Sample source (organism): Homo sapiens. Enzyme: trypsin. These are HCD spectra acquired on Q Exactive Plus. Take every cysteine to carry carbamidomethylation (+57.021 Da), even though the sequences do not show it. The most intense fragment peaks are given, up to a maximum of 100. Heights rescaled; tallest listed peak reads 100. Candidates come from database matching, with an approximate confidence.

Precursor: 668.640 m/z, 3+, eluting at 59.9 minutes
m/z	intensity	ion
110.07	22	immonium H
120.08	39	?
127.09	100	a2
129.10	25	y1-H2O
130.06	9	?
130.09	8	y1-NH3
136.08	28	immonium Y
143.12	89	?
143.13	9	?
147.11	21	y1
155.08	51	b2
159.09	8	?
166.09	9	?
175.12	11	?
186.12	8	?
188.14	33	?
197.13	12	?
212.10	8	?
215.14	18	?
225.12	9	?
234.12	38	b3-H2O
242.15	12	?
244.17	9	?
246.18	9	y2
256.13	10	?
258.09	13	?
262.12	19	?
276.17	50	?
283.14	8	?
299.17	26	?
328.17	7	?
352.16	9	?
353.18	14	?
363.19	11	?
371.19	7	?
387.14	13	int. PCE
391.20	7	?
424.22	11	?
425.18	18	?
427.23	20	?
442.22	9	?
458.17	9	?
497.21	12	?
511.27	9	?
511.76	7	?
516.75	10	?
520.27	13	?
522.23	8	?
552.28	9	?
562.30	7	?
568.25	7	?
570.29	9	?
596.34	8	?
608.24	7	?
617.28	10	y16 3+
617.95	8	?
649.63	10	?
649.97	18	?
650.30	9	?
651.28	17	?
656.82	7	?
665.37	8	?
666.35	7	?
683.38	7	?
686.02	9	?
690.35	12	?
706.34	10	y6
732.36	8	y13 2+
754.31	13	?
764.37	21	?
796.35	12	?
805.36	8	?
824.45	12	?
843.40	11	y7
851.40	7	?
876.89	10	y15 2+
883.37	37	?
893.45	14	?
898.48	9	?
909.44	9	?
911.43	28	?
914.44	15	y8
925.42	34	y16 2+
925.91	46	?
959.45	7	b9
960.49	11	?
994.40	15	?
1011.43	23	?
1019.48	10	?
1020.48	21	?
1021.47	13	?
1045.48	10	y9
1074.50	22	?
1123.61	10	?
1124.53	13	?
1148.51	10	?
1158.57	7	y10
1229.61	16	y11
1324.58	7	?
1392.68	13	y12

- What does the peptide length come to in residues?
  18 amino acid residues.

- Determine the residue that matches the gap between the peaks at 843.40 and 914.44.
  The observed gap, 71.04, agrees with the residue mass of alanine (A), 71.04.

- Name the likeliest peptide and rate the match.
  GPPCEAYALMAHAMEEVK
Conf.: high, 99%